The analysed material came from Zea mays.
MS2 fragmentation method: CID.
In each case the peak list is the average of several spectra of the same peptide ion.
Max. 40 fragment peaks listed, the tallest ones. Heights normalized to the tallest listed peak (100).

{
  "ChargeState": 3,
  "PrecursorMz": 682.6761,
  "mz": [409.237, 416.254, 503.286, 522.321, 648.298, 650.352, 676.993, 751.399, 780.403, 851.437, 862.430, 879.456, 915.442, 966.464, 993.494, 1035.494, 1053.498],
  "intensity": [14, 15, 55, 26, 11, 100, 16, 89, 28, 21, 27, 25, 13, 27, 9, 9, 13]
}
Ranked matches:
- TPPLIEEADSNQTFSLQR 0.99
Formula: C88H140N24O32 | Explained intensity: 96% | Bonds covered: 11 of 17 | Order not shown by the fragments: T1-L4, L16-R18
Interpreted peaks: 650.352 = y5+; 751.399 = y6+; 503.286 = y4+; 780.403 = b7+; 862.430 = y7-NH3+; 966.464 = b9+; 522.321 = b5+; 879.456 = y7+; 851.437 = b8+; 676.993 = precursor-NH3+++; 416.254 = y3+; 409.237 = b4+; 915.442 = y16-H2O++; 1053.498 = b10+; 993.494 = y8+